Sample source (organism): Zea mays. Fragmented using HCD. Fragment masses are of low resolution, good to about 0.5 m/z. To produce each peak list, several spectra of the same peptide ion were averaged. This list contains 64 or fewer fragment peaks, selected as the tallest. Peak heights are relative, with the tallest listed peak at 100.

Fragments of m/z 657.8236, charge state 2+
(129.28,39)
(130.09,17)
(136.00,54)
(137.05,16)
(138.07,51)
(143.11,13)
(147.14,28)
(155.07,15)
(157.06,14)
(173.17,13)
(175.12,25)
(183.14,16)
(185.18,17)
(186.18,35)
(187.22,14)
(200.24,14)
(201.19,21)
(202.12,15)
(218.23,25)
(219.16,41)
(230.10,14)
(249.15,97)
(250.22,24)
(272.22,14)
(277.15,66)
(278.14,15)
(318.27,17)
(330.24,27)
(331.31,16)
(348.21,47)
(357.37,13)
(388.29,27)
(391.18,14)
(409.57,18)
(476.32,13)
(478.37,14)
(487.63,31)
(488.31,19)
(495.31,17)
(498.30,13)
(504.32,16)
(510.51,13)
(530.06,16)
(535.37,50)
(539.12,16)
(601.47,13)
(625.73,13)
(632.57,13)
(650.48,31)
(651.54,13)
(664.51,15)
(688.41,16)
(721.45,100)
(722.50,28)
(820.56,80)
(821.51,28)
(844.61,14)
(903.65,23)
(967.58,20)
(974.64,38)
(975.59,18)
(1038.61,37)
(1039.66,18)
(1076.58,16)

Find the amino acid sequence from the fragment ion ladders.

Precursor at m/z 657.8236 and 2+, hence neutral mass 1313.633 Da.

Here is the y series, read from the C-terminus and starting from water plus a proton (19.018):
y1 147.14: +128.12 = K/Q
y2 218.23: +71.09 = A
y3 331.31: +113.08 = L/I
y4 388.29: +56.98 = G
y5 535.37: +147.08 = F
y6 650.48: +115.11 = D
y7 721.45: +70.97 = A
y8 820.56: +99.11 = V
y9 967.58: +147.02 = possibly F, or M(+15.99)
y10 1038.61: +71.03 = A
Remainder from the last y ion to MH+: 276.03 = a gap that may be E + F, or E + M(+15.99), or L/I + Y (this step gives no order)

In the b series, reading runs from the N-terminus and begins at a proton (1.007):
b2 277.15: +276.14 = a gap that may be E + F, or E + M(+15.99), or L/I + Y (this step gives no order)
b3 348.21: +71.06 = A
b4 495.31: +147.10 = possibly F, or M(+15.99)

So far the sequence reads <gap 276.14>A<gap 147.10>VADFGLA(K/Q), with masses in place of the unread parts. Any L could be I.

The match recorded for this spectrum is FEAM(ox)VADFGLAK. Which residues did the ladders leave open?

Gap 276.14 -> FE (276.111)
Gap 147.10 -> M(ox) (147.035)
Calculated mass 1313.633 Da; observed 1313.633 Da.

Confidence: confident, 99%
Fragment assignments: y7 (721.45), a2 (249.15), y8 (820.56), b2 (277.15), y5 (535.37), b3 (348.21), y10 (1038.61), y6 (650.48), y7 isotope (722.50), y8 isotope (821.51), y1 (147.14), b3-H2O (330.24), y4 (388.29), y2 (218.23), y2-NH3 (201.19), y9 (967.58), y10 isotope (1039.66), b4 (495.31), y3 (331.31), y2-H2O (200.24), y6 isotope (651.54)